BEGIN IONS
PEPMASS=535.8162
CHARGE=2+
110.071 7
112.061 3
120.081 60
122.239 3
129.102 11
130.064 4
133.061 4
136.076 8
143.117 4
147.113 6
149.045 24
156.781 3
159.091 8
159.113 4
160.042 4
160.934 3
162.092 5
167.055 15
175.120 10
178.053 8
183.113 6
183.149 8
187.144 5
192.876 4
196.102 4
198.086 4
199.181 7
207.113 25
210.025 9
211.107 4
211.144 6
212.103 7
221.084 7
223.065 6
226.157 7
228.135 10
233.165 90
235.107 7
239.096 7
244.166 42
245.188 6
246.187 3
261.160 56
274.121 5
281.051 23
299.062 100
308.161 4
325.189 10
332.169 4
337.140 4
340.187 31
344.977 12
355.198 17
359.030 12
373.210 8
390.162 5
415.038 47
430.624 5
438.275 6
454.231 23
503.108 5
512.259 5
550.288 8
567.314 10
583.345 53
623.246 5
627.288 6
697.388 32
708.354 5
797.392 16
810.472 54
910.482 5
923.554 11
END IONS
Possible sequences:
* FLINPLEPK, 0.99
Mods: none
Formula: C52H83N11O13
Theoretical neutral mass: 1069.6172 Da
Precursor error: +0.6 ppm
Matched intensity: 52%
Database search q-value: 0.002
Source protein: SRSF protein kinase 1 (Srpk1, O70551)
Location: 471-479
Protein's organism: Mus musculus
Cleavage: one end was not made by the enzyme
Stretches of unproven order: P5-L6
Interpreted peaks: y1 (147.113), y2 (244.166), y3 (373.210), y5 (583.345), y6 (697.388), y7 (810.472), y8 (923.554), b2 (261.160), y1-H2O (129.102), y2-H2O (226.157), y3-H2O (355.198), a2 (233.165), internal-PL-CO (183.149), internal-PL (211.144), internal-NP (212.103), internal-IN (228.135), internal-INP (325.189), internal-PLE (340.187), internal-LINP (438.275), internal-NPLE (454.231), immonium F (120.081)

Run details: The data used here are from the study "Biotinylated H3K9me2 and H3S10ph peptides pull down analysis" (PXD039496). The specimen is from Mus musculus. Mouse spermatogonial stem cells were differentiated in vitro for 48 h by co-culture with testicular somatic cells, and lysates were used for pull-down with biotinylated histone H3 peptides. Unmodified H3, H3K9me2 and H3S10ph peptide baits (three replicates each) were compared to identify modification-specific binding proteins. Cleavage enzyme: trypsin. The instrument used was Orbitrap Fusion Lumos. Fragments with a clear isotope pattern were recalculated as singly charged ions.